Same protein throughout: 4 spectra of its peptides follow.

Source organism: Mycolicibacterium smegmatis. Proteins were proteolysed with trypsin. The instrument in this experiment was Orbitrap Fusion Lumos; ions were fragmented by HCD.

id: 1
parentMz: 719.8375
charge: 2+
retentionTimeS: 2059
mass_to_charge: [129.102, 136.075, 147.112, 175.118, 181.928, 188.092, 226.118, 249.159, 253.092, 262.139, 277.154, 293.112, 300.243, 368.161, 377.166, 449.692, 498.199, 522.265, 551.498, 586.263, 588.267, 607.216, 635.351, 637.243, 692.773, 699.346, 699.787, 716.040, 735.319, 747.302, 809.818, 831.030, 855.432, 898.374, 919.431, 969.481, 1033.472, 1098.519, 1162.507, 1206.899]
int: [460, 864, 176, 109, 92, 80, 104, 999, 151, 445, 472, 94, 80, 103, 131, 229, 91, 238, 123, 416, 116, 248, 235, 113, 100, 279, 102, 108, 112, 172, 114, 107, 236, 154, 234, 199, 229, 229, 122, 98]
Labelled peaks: y1 (175.118); y4 (586.263); y5 (699.346); y7 (919.431); y8 (1033.472); y9 (1162.507); b2 (277.154); y4-CH4SO (522.265); y5-CH4SO (635.351); y7-CH4SO (855.432); y8-CH4SO (969.481); y9-CH4SO (1098.519); a2 (249.159); int(YE) (293.112); imm(Y) (136.075)
Call: LYENGYITYM(ox)R, secure

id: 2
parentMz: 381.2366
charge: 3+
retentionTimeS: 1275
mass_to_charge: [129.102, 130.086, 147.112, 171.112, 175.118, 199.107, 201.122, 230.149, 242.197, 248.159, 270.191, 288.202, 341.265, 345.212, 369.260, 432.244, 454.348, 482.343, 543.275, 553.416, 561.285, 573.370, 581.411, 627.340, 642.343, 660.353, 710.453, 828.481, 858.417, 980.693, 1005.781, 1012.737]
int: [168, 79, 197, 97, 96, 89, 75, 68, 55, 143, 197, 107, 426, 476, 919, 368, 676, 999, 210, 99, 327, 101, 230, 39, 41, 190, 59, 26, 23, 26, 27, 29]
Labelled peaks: y1 (147.112); y2 (248.159); y3 (345.212); y4 (432.244); y5 (561.285); y6 (660.353); b2 (270.191); b3 (369.260); b4 (482.343); b5 (581.411); b6 (710.453); y1-H2O (129.102); y1-NH3 (130.086); y2-H2O (230.149); y5-H2O (543.275); y6-H2O (642.343); a2 (242.197); a3 (341.265); a4 (454.348); a5 (553.416); int(PT-CO) (171.112); int(PT) (199.107)
Call: RLVIVESPTK, secure

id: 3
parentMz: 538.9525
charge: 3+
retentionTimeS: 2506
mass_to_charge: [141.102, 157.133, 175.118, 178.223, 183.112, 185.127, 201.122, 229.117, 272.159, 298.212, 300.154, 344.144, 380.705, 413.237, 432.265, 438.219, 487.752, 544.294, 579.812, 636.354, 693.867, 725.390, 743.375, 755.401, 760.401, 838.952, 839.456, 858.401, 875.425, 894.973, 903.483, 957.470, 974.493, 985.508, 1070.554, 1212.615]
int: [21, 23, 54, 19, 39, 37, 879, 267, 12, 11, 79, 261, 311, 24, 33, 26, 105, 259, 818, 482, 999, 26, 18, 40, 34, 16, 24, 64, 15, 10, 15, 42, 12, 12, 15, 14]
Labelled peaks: y1 (175.118); y3 (432.265); y6 (760.401); y6(2+) (380.705); y7 (875.425); y7(2+) (438.219); y8 (974.493); y8(2+) (487.752); y9(2+) (544.294); y10(2+) (579.812); y11(2+) (636.354); y12(2+) (693.867); b2 (229.117); b3 (344.144); y6-NH3 (743.375); y7-NH3 (858.401); y8-NH3 (957.470); y9-NH3 (1070.554); a2 (201.122); int(IA-CO) (157.133); int(IA) (185.127); int(IAL) (298.212); int(DIA) (300.154); int(LDIA) (413.237)
Call: DLDIALVDAQETRR, secure

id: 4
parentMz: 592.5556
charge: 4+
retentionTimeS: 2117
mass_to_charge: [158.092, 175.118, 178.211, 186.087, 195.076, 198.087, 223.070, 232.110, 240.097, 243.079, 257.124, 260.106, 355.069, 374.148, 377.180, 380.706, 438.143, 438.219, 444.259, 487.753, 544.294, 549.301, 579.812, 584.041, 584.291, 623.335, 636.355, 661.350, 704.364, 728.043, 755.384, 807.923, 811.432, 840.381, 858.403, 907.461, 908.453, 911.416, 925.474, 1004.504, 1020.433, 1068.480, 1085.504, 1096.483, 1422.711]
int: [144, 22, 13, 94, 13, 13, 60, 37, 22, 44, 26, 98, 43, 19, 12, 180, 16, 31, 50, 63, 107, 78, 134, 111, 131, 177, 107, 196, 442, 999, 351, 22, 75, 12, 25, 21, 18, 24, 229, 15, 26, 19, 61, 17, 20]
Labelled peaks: y1 (175.118); y6(2+) (380.706); y7(2+) (438.219); y8(2+) (487.753); y9(2+) (544.294); y10(2+) (579.812); y11(2+) (636.355); y14(2+) (807.923); y16(3+) (623.335); y17(3+) (661.350); y18(3+) (704.364); y19(3+) (728.043); b2 (186.087); b3 (257.124); b7(2+) (377.180); y7-NH3 (858.403); b3-NH3 (240.097); a2 (158.092)
Call: NAAENPRDLDIALVDAQETRR, secure

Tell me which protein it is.
DNA topoisomerase 1 (topA, A0R5D9).

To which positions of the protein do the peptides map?
RLVIVESPTK (16-25), NAAENPRDLDIALVDAQETRR (145-165), DLDIALVDAQETRR (152-165), LYENGYITYMR (331-341).

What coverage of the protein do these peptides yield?
Residue count: 42 covered of 936 total (4%).